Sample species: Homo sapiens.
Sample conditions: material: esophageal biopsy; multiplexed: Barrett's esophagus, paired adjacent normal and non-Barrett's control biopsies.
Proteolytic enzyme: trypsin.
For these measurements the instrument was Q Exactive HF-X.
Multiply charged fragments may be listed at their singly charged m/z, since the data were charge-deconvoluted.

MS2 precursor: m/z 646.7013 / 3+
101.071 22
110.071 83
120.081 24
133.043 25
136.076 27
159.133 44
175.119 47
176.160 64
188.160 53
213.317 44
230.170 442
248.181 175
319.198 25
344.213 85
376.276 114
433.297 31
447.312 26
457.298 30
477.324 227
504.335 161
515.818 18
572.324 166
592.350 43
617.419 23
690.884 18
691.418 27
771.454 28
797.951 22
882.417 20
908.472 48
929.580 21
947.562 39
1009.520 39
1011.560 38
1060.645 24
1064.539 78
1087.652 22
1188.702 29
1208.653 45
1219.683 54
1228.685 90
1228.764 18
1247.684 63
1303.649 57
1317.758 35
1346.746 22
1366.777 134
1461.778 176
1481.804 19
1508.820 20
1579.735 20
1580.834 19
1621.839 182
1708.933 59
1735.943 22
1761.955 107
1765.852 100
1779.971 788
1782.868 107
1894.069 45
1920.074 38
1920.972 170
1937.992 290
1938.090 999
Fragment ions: 133.043 (imm C(cam)); 230.170 (whole tag); 344.213 (b(1)); 376.276 (y(1)); 457.298 (b(2)); 477.324 (y(2)); 515.818 (b(5)++); 572.324 (b(3)); 592.350 (y(3)); 691.418 (y(4)); 797.951 (y(10)++); 908.472 (y(6)); 929.580 (b(4)); 1009.520 (y(7)); 1087.652 (b(6)); 1219.683 (a(7)); 1247.684 (b(7)); 1346.746 (b(8)); 1366.777 (y(8)); 1461.778 (b(9)); 1481.804 (y(9)); 1938.090 (parent)
Peptide candidates: {"[+229.1629]-NLDK[+229.1629]TGC[+57.0215]VDTK[+229.1629]": 0.99}
Modified residues: a TMT 6/10/11-plex tag on the N-terminus, a TMT 6/10/11-plex tag on K4, carbamidomethylation on C7 and a TMT 6/10/11-plex tag on K11; Monoisotopic mass: 1937.0860 Da; Error: -2.0 ppm; Intensity explained: 46%; Backbone bonds with an ion: 10 of 10; Protein's organism: Homo sapiens; Precursor neutral mass: 1937.082 Da; Stretches of unproven order: none